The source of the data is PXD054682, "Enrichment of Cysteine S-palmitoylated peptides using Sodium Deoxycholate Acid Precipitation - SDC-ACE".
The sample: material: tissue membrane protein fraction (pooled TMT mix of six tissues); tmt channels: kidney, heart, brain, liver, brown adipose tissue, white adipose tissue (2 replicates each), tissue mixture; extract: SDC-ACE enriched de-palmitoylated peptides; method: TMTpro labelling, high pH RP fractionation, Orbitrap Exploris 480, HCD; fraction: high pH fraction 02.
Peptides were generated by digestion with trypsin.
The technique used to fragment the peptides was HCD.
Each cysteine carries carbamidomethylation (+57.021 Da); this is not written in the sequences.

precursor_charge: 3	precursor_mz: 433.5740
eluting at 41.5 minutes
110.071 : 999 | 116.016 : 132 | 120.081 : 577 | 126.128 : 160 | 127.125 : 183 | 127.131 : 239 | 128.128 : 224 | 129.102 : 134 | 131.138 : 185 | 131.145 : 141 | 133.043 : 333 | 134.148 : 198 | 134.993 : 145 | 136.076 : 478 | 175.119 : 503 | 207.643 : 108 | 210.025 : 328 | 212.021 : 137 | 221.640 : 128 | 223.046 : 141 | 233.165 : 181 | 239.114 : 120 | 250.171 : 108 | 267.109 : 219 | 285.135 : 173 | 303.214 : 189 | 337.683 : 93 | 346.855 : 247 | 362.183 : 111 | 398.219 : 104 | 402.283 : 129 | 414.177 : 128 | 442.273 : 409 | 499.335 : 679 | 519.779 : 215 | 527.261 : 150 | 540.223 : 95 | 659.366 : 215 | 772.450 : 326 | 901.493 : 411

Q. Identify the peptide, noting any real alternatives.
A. LFHELCPVKR
Estimated probability: 99%
Next best: nothing close

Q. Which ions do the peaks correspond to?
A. y(1) (175.119), y(2) (303.214), y(3) (402.283), y(4) (499.335), y(4)^2 (250.171), y(5) (659.366), y(6) (772.450), y(7) (901.493), y(8)^2 (519.779), y(8)^3 (346.855), b(3) (398.219), b(4) (527.261), a(2) (233.165), int HE-28 (239.114), int HE (267.109), int FH (285.135), int FHE (414.177), int HELC (540.223), imm. H (110.071), imm. F (120.081), imm. C(cam) (133.043)